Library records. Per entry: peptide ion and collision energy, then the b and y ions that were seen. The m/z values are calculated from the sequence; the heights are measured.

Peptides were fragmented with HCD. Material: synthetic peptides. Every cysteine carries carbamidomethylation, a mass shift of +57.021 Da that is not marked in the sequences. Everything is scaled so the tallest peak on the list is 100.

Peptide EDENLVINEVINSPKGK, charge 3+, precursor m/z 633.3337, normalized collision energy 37
x:743.441, i:100, ann:y7
x:429.282, i:96, ann:y4
x:630.357, i:80, ann:y6
x:842.509, i:54, ann:y8
x:1085.595, i:49, ann:y10
x:516.314, i:45, ann:y5
x:971.552, i:30, ann:y9
x:245.077, i:29, ann:b2
x:204.134, i:25, ann:y2
x:601.246, i:20, ann:b5
x:1198.679, i:19, ann:y11
x:332.229, i:11, ann:y3
x:543.301, i:11, ann:y10++
x:147.113, i:10, ann:y1
x:599.843, i:10, ann:y11++
x:488.162, i:9, ann:b4
x:700.315, i:8, ann:b6
x:374.119, i:6, ann:b3
x:1297.747, i:5, ann:y12
x:421.758, i:4, ann:y8++
x:372.224, i:3, ann:y7++
x:813.399, i:2, ann:b7
x:1056.484, i:2, ann:b9
x:927.442, i:1, ann:b8

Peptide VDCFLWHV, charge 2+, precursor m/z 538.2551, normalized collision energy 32
x:255.145, i:100, ann:y2
x:976.435, i:65, ann:y7
x:441.224, i:49, ann:y3
x:701.377, i:43, ann:y5
x:861.408, i:38, ann:y6
x:554.309, i:37, ann:y4
x:215.103, i:34, ann:b2
x:375.133, i:20, ann:b3
x:431.207, i:13, ann:y6++
x:958.424, i:8, ann:b7

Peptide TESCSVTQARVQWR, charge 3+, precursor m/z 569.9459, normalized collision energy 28
x:739.370, i:100, ann:y12++
x:615.839, i:20, ann:y10++
x:231.098, i:18, ann:b2
x:695.854, i:15, ann:y11++
x:522.789, i:8, ann:y8++
x:572.323, i:5, ann:y9++
x:803.891, i:5, ann:y13++
x:318.130, i:2, ann:b3
x:472.265, i:1, ann:y7++